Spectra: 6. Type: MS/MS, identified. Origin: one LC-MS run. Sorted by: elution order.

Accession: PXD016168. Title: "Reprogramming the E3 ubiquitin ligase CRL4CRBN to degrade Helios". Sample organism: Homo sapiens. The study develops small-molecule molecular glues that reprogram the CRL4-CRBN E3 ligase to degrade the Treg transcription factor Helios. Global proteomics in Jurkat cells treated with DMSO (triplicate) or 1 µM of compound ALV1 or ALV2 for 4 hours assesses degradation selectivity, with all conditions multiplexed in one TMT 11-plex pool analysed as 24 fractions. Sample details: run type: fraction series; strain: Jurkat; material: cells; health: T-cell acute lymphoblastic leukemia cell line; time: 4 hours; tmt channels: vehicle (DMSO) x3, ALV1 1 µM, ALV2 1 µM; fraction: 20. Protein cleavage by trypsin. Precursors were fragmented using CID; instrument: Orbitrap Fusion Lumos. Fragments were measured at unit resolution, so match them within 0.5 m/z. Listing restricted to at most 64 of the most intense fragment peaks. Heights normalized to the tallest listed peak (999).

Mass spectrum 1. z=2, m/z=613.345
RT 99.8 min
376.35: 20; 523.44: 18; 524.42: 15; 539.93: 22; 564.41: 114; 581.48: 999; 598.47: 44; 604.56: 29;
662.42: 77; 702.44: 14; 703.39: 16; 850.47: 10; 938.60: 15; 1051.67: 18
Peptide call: [+229.1629]-LM[+15.9949]GDYLLR (highly likely)
Labelled peaks:
376.35: 20 [?]; 523.44: 18 [?]; 524.42: 15 [?]; 539.93: 22 [?]; 564.41: 114 [y(4)]; 581.48: 999 [?]; 598.47: 44 [?]; 604.56: 29 [precursor-H2O++];
662.42: 77 [?]; 702.44: 14 [?]; 703.39: 16 [?]; 850.47: 10 [?]; 938.60: 15 [b(6)]; 1051.67: 18 [b(7)]

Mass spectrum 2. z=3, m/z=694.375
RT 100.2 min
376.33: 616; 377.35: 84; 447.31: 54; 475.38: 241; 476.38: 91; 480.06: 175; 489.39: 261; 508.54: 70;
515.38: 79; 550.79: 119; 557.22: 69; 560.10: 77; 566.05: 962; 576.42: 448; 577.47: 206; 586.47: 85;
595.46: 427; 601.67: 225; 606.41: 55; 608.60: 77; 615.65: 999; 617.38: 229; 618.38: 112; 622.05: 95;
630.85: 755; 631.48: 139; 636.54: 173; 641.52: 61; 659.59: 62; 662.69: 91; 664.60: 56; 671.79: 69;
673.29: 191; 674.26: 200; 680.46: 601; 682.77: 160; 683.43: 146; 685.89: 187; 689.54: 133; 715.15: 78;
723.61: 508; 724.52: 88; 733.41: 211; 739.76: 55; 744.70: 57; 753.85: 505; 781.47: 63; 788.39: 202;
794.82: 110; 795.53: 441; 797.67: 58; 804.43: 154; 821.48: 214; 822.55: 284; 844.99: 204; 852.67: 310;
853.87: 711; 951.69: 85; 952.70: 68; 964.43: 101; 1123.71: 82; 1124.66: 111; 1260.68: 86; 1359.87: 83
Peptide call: [+229.1629]-GSAGDGFHGDVYLTVK[+229.1629] (almost certain)
Labelled peaks:
376.33: 616 [y(1)]; 377.35: 84 [y(1) isotope]; 447.31: 54 [?]; 475.38: 241 [y(2)]; 476.38: 91 [y(2) isotope]; 480.06: 175 [b(8)++]; 489.39: 261 [?]; 508.54: 70 [b(9)++];
515.38: 79 [?]; 550.79: 119 [?]; 557.22: 69 [?]; 560.10: 77 [?]; 566.05: 962 [b(10)++]; 576.42: 448 [y(3)]; 577.47: 206 [y(3) isotope]; 586.47: 85 [?];
595.46: 427 [?]; 601.67: 225 [?]; 606.41: 55 [b(11)-H2O++]; 608.60: 77 [?]; 615.65: 999 [b(11)++]; 617.38: 229 [b(5)]; 618.38: 112 [b(5) isotope]; 622.05: 95 [y(9)-H2O++];
630.85: 755 [y(9)++]; 631.48: 139 [?]; 636.54: 173 [?]; 641.52: 61 [?]; 659.59: 62 [?]; 662.69: 91 [?]; 664.60: 56 [?]; 671.79: 69 [?];
673.29: 191 [?]; 674.26: 200 [b(6)]; 680.46: 601 [?]; 682.77: 160 [?]; 683.43: 146 [?]; 685.89: 187 [?]; 689.54: 133 [y(4)]; 715.15: 78 [?];
723.61: 508 [?]; 724.52: 88 [?]; 733.41: 211 [?]; 739.76: 55 [?]; 744.70: 57 [?]; 753.85: 505 [b(13)++]; 781.47: 63 [y(12)-H2O++]; 788.39: 202 [?];
794.82: 110 [?]; 795.53: 441 [?]; 797.67: 58 [?]; 804.43: 154 [?]; 821.48: 214 [b(7)]; 822.55: 284 [?]; 844.99: 204 [?]; 852.67: 310 [y(5)];
853.87: 711 [b(15)++]; 951.69: 85 [y(6)]; 952.70: 68 [?]; 964.43: 101 [?]; 1123.71: 82 [y(8)]; 1124.66: 111 [?]; 1260.68: 86 [y(9)]; 1359.87: 83 [?]

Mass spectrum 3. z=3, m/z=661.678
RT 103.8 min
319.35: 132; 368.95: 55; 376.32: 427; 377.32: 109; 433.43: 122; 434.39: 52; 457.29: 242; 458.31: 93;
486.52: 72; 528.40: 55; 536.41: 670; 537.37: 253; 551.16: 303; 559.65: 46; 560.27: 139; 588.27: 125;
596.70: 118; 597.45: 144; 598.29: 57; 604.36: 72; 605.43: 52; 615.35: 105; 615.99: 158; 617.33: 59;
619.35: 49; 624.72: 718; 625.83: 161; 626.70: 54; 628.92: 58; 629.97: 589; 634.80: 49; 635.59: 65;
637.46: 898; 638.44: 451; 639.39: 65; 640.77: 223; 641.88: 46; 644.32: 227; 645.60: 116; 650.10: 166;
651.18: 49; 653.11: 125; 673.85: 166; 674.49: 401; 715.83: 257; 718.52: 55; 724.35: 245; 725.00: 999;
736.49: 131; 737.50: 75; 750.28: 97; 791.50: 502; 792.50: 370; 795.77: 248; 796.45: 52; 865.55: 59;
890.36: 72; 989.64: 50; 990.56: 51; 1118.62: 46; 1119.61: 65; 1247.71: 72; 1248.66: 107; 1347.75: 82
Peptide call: [+229.1629]-VEGEFPTEEVTC[+57.0215]K[+229.1629] (almost certain)
Labelled peaks:
319.35: 132 [y(3)++]; 368.95: 55 [y(4)++]; 376.32: 427 [y(1)]; 377.32: 109 [y(1) isotope]; 433.43: 122 [y(5)++]; 434.39: 52 [?]; 457.29: 242 [?]; 458.31: 93 [?];
486.52: 72 [b(7)-H2O++]; 528.40: 55 [?]; 536.41: 670 [y(2)]; 537.37: 253 [y(2) isotope]; 551.16: 303 [b(8)-H2O++]; 559.65: 46 [?]; 560.27: 139 [b(8)++]; 588.27: 125 [?];
596.70: 118 [y(8)++]; 597.45: 144 [?]; 598.29: 57 [?]; 604.36: 72 [?]; 605.43: 52 [?]; 615.35: 105 [b(9)-H2O++]; 615.99: 158 [?]; 617.33: 59 [?];
619.35: 49 [y(3)-H2O]; 624.72: 718 [b(9)++]; 625.83: 161 [?]; 626.70: 54 [?]; 628.92: 58 [?]; 629.97: 589 [?]; 634.80: 49 [?]; 635.59: 65 [?];
637.46: 898 [y(3)]; 638.44: 451 [y(3) isotope]; 639.39: 65 [?]; 640.77: 223 [?]; 641.88: 46 [?]; 644.32: 227 [b(4)]; 645.60: 116 [?]; 650.10: 166 [?];
651.18: 49 [?]; 653.11: 125 [?]; 673.85: 166 [b(10)++]; 674.49: 401 [?]; 715.83: 257 [?]; 718.52: 55 [y(4)-H2O]; 724.35: 245 [b(11)++]; 725.00: 999 [?];
736.49: 131 [y(4)]; 737.50: 75 [y(4) isotope]; 750.28: 97 [?]; 791.50: 502 [b(5)]; 792.50: 370 [?]; 795.77: 248 [?]; 796.45: 52 [?]; 865.55: 59 [y(5)];
890.36: 72 [?]; 989.64: 50 [b(7)]; 990.56: 51 [?]; 1118.62: 46 [b(8)]; 1119.61: 65 [?]; 1247.71: 72 [b(9)]; 1248.66: 107 [?]; 1347.75: 82 [?]

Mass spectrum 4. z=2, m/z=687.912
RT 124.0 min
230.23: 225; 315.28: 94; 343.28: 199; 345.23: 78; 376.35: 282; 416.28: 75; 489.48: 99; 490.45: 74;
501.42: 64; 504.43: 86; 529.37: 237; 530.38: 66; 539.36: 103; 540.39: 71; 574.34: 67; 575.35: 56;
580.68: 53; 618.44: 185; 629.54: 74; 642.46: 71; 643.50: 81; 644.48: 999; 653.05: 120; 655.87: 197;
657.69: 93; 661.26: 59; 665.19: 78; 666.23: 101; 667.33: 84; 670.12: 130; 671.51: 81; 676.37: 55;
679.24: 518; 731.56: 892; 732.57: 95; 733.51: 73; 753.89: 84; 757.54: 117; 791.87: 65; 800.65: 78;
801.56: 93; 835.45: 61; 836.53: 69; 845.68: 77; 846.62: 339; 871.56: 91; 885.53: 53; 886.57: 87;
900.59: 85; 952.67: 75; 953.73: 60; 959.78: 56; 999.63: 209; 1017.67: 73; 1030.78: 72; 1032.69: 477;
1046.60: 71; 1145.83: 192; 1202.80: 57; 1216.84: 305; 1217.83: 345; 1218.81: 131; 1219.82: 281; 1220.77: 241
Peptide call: [+229.1629]-LWDLNQK[+229.1629] (almost certain)
Labelled peaks:
230.23: 225 [?]; 315.28: 94 [a(1)]; 343.28: 199 [b(1)]; 345.23: 78 [?]; 376.35: 282 [y(1)]; 416.28: 75 [?]; 489.48: 99 [?]; 490.45: 74 [?];
501.42: 64 [a(2)]; 504.43: 86 [y(2)]; 529.37: 237 [b(2)]; 530.38: 66 [b(2) isotope]; 539.36: 103 [?]; 540.39: 71 [?]; 574.34: 67 [?]; 575.35: 56 [?];
580.68: 53 [?]; 618.44: 185 [y(3)]; 629.54: 74 [?]; 642.46: 71 [?]; 643.50: 81 [?]; 644.48: 999 [b(3)]; 653.05: 120 [?]; 655.87: 197 [?];
657.69: 93 [?]; 661.26: 59 [?]; 665.19: 78 [?]; 666.23: 101 [?]; 667.33: 84 [?]; 670.12: 130 [?]; 671.51: 81 [?]; 676.37: 55 [?];
679.24: 518 [precursor-H2O++]; 731.56: 892 [y(4)]; 732.57: 95 [y(4) isotope]; 733.51: 73 [?]; 753.89: 84 [?]; 757.54: 117 [b(4)]; 791.87: 65 [?]; 800.65: 78 [?];
801.56: 93 [?]; 835.45: 61 [?]; 836.53: 69 [?]; 845.68: 77 [?]; 846.62: 339 [y(5)]; 871.56: 91 [b(5)]; 885.53: 53 [?]; 886.57: 87 [?];
900.59: 85 [?]; 952.67: 75 [?]; 953.73: 60 [?]; 959.78: 56 [?]; 999.63: 209 [b(6)]; 1017.67: 73 [?]; 1030.78: 72 [?]; 1032.69: 477 [y(6)];
1046.60: 71 [?]; 1145.83: 192 [?]; 1202.80: 57 [?]; 1216.84: 305 [?]; 1217.83: 345 [?]; 1218.81: 131 [?]; 1219.82: 281 [?]; 1220.77: 241 [?]

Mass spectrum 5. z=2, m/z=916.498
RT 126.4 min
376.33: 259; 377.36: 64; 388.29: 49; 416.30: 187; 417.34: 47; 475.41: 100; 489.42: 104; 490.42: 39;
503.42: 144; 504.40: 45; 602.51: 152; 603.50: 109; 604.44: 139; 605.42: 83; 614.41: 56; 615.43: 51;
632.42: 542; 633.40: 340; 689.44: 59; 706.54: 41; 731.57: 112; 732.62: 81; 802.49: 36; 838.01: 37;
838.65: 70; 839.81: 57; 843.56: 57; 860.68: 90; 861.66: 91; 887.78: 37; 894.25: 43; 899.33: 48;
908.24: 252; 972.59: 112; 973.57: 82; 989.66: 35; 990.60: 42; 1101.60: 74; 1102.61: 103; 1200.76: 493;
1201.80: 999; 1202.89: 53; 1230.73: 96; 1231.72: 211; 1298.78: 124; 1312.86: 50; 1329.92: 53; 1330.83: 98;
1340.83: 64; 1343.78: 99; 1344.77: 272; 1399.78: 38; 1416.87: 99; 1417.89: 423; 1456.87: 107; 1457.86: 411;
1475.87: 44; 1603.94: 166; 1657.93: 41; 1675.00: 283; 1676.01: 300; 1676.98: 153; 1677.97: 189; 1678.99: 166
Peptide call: [+229.1629]-WSEPNEEELIK[+229.1629] (almost certain)
Labelled peaks:
376.33: 259 [y(1)]; 377.36: 64 [y(1) isotope]; 388.29: 49 [a(1)]; 416.30: 187 [b(1)]; 417.34: 47 [b(1) isotope]; 475.41: 100 [a(2)]; 489.42: 104 [y(2)]; 490.42: 39 [y(2) isotope];
503.42: 144 [b(2)]; 504.40: 45 [b(2) isotope]; 602.51: 152 [y(3)]; 603.50: 109 [?]; 604.44: 139 [a(3)]; 605.42: 83 [?]; 614.41: 56 [b(3)-H2O]; 615.43: 51 [?];
632.42: 542 [b(3)]; 633.40: 340 [?]; 689.44: 59 [?]; 706.54: 41 [?]; 731.57: 112 [y(4)]; 732.62: 81 [?]; 802.49: 36 [?]; 838.01: 37 [?];
838.65: 70 [?]; 839.81: 57 [?]; 843.56: 57 [?]; 860.68: 90 [y(5)]; 861.66: 91 [?]; 887.78: 37 [?]; 894.25: 43 [?]; 899.33: 48 [?];
908.24: 252 [?]; 972.59: 112 [b(6)]; 973.57: 82 [b(6) isotope]; 989.66: 35 [y(6)]; 990.60: 42 [?]; 1101.60: 74 [b(7)]; 1102.61: 103 [?]; 1200.76: 493 [y(8)];
1201.80: 999 [?]; 1202.89: 53 [?]; 1230.73: 96 [b(8)]; 1231.72: 211 [?]; 1298.78: 124 [?]; 1312.86: 50 [y(9)-NH3]; 1329.92: 53 [y(9)]; 1330.83: 98 [?];
1340.83: 64 [?]; 1343.78: 99 [b(9)]; 1344.77: 272 [?]; 1399.78: 38 [y(10)-NH3]; 1416.87: 99 [y(10)]; 1417.89: 423 [?]; 1456.87: 107 [b(10)]; 1457.86: 411 [?];
1475.87: 44 [?]; 1603.94: 166 [?]; 1657.93: 41 [?]; 1675.00: 283 [?]; 1676.01: 300 [?]; 1676.98: 153 [?]; 1677.97: 189 [?]; 1678.99: 166 [?]

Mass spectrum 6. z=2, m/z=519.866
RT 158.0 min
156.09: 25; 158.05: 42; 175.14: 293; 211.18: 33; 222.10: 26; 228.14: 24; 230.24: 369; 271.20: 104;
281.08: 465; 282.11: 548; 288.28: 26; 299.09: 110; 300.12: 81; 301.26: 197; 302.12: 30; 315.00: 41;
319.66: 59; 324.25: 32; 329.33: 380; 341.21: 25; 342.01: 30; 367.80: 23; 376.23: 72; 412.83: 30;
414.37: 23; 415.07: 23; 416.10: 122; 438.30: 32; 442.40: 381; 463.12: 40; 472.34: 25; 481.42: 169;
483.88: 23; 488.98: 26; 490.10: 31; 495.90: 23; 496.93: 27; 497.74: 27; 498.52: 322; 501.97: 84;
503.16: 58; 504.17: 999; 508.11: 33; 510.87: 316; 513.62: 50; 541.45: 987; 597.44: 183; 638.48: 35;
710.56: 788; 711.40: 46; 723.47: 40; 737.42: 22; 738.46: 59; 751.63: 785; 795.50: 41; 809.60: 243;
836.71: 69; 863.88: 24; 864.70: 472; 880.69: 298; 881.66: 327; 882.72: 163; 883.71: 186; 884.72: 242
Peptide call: [+229.1629]-VLVPLLR (almost certain)
Labelled peaks:
156.09: 25 [?]; 158.05: 42 [?]; 175.14: 293 [y(1)]; 211.18: 33 [?]; 222.10: 26 [?]; 228.14: 24 [?]; 230.24: 369 [?]; 271.20: 104 [y(2)-NH3];
281.08: 465 [?]; 282.11: 548 [?]; 288.28: 26 [y(2)]; 299.09: 110 [?]; 300.12: 81 [?]; 301.26: 197 [a(1)]; 302.12: 30 [?]; 315.00: 41 [?];
319.66: 59 [?]; 324.25: 32 [?]; 329.33: 380 [b(1)]; 341.21: 25 [?]; 342.01: 30 [?]; 367.80: 23 [?]; 376.23: 72 [?]; 412.83: 30 [?];
414.37: 23 [a(2)]; 415.07: 23 [?]; 416.10: 122 [?]; 438.30: 32 [?]; 442.40: 381 [b(2)]; 463.12: 40 [?]; 472.34: 25 [?]; 481.42: 169 [y(4)-NH3];
483.88: 23 [?]; 488.98: 26 [?]; 490.10: 31 [?]; 495.90: 23 [?]; 496.93: 27 [?]; 497.74: 27 [?]; 498.52: 322 [y(4)]; 501.97: 84 [?];
503.16: 58 [?]; 504.17: 999 [?]; 508.11: 33 [?]; 510.87: 316 [precursor-H2O++]; 513.62: 50 [?]; 541.45: 987 [b(3)]; 597.44: 183 [y(5)]; 638.48: 35 [b(4)];
710.56: 788 [y(6)]; 711.40: 46 [y(6) isotope]; 723.47: 40 [?]; 737.42: 22 [?]; 738.46: 59 [?]; 751.63: 785 [b(5)]; 795.50: 41 [?]; 809.60: 243 [?];
836.71: 69 [a(6)]; 863.88: 24 [?]; 864.70: 472 [b(6)]; 880.69: 298 [?]; 881.66: 327 [?]; 882.72: 163 [?]; 883.71: 186 [?]; 884.72: 242 [?]